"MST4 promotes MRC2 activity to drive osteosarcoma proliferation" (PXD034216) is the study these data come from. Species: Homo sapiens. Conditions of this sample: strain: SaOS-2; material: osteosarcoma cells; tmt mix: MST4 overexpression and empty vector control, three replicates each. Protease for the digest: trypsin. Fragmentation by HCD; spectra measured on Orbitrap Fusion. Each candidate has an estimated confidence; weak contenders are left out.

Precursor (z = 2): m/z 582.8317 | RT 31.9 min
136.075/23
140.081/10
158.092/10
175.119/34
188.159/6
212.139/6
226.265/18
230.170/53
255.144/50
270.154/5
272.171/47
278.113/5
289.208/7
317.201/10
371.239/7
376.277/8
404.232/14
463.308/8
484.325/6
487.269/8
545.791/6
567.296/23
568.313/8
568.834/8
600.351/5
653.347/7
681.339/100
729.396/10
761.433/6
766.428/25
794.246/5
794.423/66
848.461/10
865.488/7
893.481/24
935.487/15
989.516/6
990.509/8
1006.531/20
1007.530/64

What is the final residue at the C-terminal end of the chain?
R = arginine.

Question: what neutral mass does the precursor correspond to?
The value is 1163.649 Da, the product of (m/z − 1.00728) and 2.

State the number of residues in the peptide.
Length: 8 residues.

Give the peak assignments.
175.119 [y1]; 272.171 [y2]; 371.239 [y3]; 484.325 [y4]; 761.433 [y6]; 848.461 [y7]; 317.201 [b1]; 404.232 [b2]; 567.296 [b3]; 681.339 [b4]; 794.423 [b5]; 158.092 [y1-NH3]; 255.144 [y2-NH3]; 289.208 [a1]; 653.347 [a4]; 766.428 [a5]; 278.113 [internal YN]; 136.075 [imm. Y]; 230.170 [tag ion]

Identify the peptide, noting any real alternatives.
{"[TMT6plex]-SSYNLVPR": 0.99}

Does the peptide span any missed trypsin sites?
Zero missed sites.